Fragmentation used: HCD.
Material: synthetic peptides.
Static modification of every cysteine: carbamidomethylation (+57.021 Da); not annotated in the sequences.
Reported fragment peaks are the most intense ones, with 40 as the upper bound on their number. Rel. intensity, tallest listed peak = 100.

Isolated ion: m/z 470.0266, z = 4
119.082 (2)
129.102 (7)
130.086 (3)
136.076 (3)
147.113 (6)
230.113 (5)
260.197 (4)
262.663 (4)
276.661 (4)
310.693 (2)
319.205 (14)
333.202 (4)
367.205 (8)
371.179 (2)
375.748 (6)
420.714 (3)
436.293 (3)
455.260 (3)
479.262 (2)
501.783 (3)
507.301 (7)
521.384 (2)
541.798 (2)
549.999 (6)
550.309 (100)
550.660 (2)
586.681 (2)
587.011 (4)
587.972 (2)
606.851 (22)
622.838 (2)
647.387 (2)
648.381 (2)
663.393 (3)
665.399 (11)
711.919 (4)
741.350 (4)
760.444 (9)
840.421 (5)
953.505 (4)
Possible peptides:
* TQKPPILPSREAAEVLK - high
Mods: none; Molecular formula: C84H145N23O25; Monoisotopic mass: 1876.0782 Da; Precursor mass error: -0.5 ppm; Share of listed intensity explained: 76%; Bond coverage: 9 of 16; Measured neutral mass: 1876.077 Da; Residues the ladder does not order: T1-Q2, S9-V15
Matched peaks: y1-H2O 129.102 | y1-NH3 130.086 | y1 147.113 | b2 230.113 | y2 260.197 | b5²⁺ 276.661 | b6²⁺ 333.202 | y10³⁺ 367.205 | internal-KPPI 436.293 | b4 455.260 | y9²⁺ 501.783 | y14³⁺ 507.301 | y10-NH3²⁺ 541.798 | y15³⁺ 549.999 | y10²⁺ 550.309 | y11²⁺ 606.851 | b6-H2O 647.387 | y12²⁺ 663.393 | b6 665.399 | y13²⁺ 711.919 | y14²⁺ 760.444